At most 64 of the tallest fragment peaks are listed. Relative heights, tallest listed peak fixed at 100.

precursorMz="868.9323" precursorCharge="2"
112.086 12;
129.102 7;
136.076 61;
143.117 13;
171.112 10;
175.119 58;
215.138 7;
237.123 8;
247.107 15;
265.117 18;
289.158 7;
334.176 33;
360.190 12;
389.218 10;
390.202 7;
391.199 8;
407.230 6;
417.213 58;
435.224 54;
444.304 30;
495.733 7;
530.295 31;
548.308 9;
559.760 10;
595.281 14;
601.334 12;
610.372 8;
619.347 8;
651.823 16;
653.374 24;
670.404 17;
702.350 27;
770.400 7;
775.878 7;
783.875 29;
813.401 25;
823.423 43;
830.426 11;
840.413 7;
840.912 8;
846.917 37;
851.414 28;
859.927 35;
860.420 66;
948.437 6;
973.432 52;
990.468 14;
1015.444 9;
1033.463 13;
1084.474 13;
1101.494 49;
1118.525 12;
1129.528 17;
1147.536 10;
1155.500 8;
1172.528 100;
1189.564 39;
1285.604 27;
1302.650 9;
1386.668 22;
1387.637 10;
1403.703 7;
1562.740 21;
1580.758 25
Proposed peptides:
* GLYTIAQC[+57.0215]C[+57.0215]PELRR | confident, 99%
Modifications: carbamidomethylation on C8 and carbamidomethylation on C9 | Mass error: +0.1 ppm | Backbone bonds with an ion: 11 of 13 | Residues the ladder does not order: P10-E11, L12-R13
Interpreted peaks:
112.086 12 = immonium R-NH3;
129.102 7 = ?;
136.076 61 = immonium Y;
143.117 13 = a2;
171.112 10 = b2;
175.119 58 = y1;
215.138 7 = int. TI;
237.123 8 = int. YT-CO;
247.107 15 = int. YT-H2O;
265.117 18 = int. YT;
289.158 7 = ?;
334.176 33 = b3;
360.190 12 = ?;
389.218 10 = ?;
390.202 7 = ?;
391.199 8 = ?;
407.230 6 = a4;
417.213 58 = b4-H2O;
435.224 54 = b4;
444.304 30 = y3;
495.733 7 = y7++;
530.295 31 = b5-H2O;
548.308 9 = b5;
559.760 10 = y8++;
595.281 14 = y9++;
601.334 12 = b6-H2O;
610.372 8 = ?;
619.347 8 = b6;
651.823 16 = y10++;
653.374 24 = y5-NH3;
670.404 17 = y5;
702.350 27 = y11++;
770.400 7 = ?;
775.878 7 = ?;
783.875 29 = y12++;
813.401 25 = y6-NH3;
823.423 43 = ?;
830.426 11 = y6;
840.413 7 = y13++;
840.912 8 = y13++ M+1;
846.917 37 = ?;
851.414 28 = ?;
859.927 35 = precursor-H2O++;
860.420 66 = precursor-NH3++;
948.437 6 = ?;
973.432 52 = y7-NH3;
990.468 14 = y7;
1015.444 9 = ?;
1033.463 13 = ?;
1084.474 13 = ?;
1101.494 49 = y8-NH3;
1118.525 12 = y8;
1129.528 17 = ?;
1147.536 10 = ?;
1155.500 8 = ?;
1172.528 100 = y9-NH3;
1189.564 39 = y9;
1285.604 27 = y10-NH3;
1302.650 9 = y10;
1386.668 22 = y11-NH3;
1387.637 10 = ?;
1403.703 7 = y11;
1562.740 21 = b13;
1580.758 25 = ?

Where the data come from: Experimental condition: run type: standard. Note that fragmentation was by HCD. The sample consists of synthetic peptides.